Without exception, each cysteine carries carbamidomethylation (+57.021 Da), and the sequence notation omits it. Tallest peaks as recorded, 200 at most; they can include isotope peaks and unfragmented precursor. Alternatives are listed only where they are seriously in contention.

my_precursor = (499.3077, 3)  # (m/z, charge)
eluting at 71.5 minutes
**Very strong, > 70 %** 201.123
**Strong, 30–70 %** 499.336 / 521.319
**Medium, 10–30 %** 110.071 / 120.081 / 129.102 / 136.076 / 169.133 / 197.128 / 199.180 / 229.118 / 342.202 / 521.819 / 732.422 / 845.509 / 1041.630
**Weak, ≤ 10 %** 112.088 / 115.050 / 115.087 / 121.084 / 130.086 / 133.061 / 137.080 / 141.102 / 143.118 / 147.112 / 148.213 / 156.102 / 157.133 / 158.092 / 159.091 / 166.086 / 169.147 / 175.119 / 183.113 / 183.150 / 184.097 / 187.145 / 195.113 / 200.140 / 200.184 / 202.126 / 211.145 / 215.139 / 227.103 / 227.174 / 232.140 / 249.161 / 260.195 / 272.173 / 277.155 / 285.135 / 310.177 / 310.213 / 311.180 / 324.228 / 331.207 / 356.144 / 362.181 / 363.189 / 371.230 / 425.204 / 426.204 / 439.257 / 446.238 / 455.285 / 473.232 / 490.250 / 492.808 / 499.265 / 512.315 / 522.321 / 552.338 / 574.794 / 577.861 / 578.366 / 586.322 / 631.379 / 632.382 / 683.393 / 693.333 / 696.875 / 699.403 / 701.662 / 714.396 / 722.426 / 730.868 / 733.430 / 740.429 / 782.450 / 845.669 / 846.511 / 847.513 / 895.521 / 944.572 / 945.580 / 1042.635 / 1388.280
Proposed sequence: DILLPVITK(gg)ELK, almost certain, 99%
Elemental formula: C69H122N16O20 | Precursor mass error: -0.6 ppm | Backbone bonds with an ion: 9 of 11 | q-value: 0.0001 | Order not shown by the fragments: D1-I2, K9-E10
Annotated peaks:
129.102 y1-H2O
130.086 y1-NH3
147.112 y1
169.133 int(PV-CO)
183.150 int(LP-CO)
187.145 int(IT-CO)
197.128 int(PV)
199.180 int(IL-CO)
200.184 int(IL-CO) isotope
201.123 a2
202.126 a2 isotope
211.145 int(LP)
215.139 int(IT)
227.174 int(IL)
229.118 b2
260.195 y2
310.213 int(LPV)
324.228 int(LLP)
342.202 b3
371.230 y3-H2O
455.285 b4
473.232 int(TK(gg)E)
512.315 y8-H2O++
521.319 y8++
521.819 y8++ isotope
522.321 y8++ 2nd isotope
552.338 b5
577.861 y9++
578.366 y9++ isotope
586.322 int(ITK(gg)E)
631.379 y4
632.382 y4 isotope
732.422 y5
733.430 y5 isotope
845.509 y6
846.511 y6 isotope
847.513 y6 2nd isotope
944.572 y7
945.580 y7 isotope
1041.630 y8
1042.635 y8 isotope

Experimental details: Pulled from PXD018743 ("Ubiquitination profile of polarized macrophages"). The sample was sourced from Mus musculus. The sample: material: macrophages; treatment: lipopolysaccharide; extract: K-ε-GG ubiquitin remnant peptide enrichment. The sample was digested using trypsin. The peptide ions were fragmented by HCD; the mass spectrometer was Q Exactive.